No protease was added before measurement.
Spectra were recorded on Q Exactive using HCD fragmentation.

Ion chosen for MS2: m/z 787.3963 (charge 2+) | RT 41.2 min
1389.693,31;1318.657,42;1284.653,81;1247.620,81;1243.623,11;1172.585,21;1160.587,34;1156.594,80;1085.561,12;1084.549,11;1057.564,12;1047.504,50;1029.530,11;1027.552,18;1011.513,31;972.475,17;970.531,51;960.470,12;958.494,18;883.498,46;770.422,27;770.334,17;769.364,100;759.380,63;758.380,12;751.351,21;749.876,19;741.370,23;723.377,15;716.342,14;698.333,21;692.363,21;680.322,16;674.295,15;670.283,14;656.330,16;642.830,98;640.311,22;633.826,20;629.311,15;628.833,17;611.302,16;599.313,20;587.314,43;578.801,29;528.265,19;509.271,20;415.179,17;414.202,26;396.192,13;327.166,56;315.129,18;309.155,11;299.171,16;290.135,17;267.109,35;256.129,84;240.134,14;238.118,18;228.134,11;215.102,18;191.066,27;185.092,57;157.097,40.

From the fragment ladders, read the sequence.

In neutral form, the 2+ precursor at m/z 787.3963 has a mass of 1572.778 Da.

We read the y series from the C-terminus, starting from water plus a proton (19.018):
y2 191.066: +172.048 = possibly D + G (order not shown)
y3 290.135: +99.069 = V
y? 960.470: +670.335 = an unassigned stretch
y? 1047.504: +87.034 = S
y? 1160.587: +113.083 = L/I
y? 1247.620: +87.033 = S
y? 1318.657: +71.037 = A
y? 1389.693: +71.036 = A
From the final y ion to the whole peptide (MH+): 184.09 = possibly P + S (order not shown)

Reading the b ions from the N-terminus, with a proton (1.007) as the start:
b2 185.092: +184.085 = possibly P + S (order not shown)
b3 256.129: +71.037 = A
b4 327.166: +71.037 = A
b5 414.202: +87.036 = S
b? 770.422: +356.220 = an unassigned stretch
b? 883.498: +113.076 = L/I
b? 970.531: +87.033 = S
b? 1027.552: +57.021 = G
b? 1156.594: +129.042 = E
b? 1284.653: +128.059 = Q
How far from the last b ion to MH+ minus water? 271.12 = possibly D + R (order not shown)

From b 770.422, y 960.470 and the neutral mass: 156.10 = R

That gives <184.085>AASLSRLSGEQV<172.048>; these steps do not settle the rest. Read L as L or I.

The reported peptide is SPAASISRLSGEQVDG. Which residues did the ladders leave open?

Gap 184.085 -> SP (184.085)
Gap 172.048 -> DG (172.048)
The peptide's calculated mass is 1572.774 Da.

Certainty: very high, 99%
Peaks accounted for:
ion	m/z
a2	157.097
b2	185.092
y2	191.066
internal VD	215.102
a3	228.134
b3-H2O	238.118
internal PAA	240.134
b3	256.129
y3	290.135
a4	299.171
b4-H2O	309.155
internal GEQ	315.129
b4	327.166
b5-H2O	396.192
b5	414.202
b6-H2O	509.271
b12^2	578.801
b13-H2O^2	633.826
b13^2	642.830
b14^2	692.363
b15-NH3^2	741.370
b15^2	749.876
b8	770.422
b9	883.498
y9	960.470
b10	970.531
b11	1027.552
y10	1047.504
b12	1156.594
y11	1160.587
y12	1247.620
b13	1284.653
y13	1318.657
y14	1389.693